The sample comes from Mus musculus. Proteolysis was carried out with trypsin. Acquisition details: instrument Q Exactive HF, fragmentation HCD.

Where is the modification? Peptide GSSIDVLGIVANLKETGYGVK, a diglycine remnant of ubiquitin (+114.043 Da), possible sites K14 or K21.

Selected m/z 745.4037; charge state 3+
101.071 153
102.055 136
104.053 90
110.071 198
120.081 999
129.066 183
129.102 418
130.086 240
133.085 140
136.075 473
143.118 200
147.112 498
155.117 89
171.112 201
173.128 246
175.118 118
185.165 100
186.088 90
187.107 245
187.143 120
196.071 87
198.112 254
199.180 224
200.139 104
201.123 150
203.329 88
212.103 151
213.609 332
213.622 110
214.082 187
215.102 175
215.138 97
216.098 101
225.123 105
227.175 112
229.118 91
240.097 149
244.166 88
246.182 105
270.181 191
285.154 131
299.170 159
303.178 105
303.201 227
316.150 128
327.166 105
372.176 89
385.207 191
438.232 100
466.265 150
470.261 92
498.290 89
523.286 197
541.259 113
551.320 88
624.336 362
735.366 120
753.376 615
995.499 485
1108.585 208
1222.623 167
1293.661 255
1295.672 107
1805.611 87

It is K14, and not K21, that fits y1 at 147.112, y6 at 624.336 and y7 at 753.376. Assigned site K14: GSSIDVLGIVANLK(gg)ETGYGVK.

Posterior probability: 90%
Labelled peaks:
102.055 → immonium E
129.102 → y1-H2O
130.086 → y1-NH3
136.075 → immonium Y
147.112 → y1
214.082 → b3-H2O
225.123 → y4-NH3^2
246.182 → y2
270.181 → int(VLG)
285.154 → int(VAN)
299.170 → int(ANL)
303.201 → y3
316.150 → int(SID)
327.166 → b4-H2O
385.207 → int(DVLG)
466.265 → y4
523.286 → y5
541.259 → b6-H2O
624.336 → y6
735.366 → y7-H2O
753.376 → y7
995.499 → y8
1108.585 → y9
1222.623 → y10
1293.661 → y11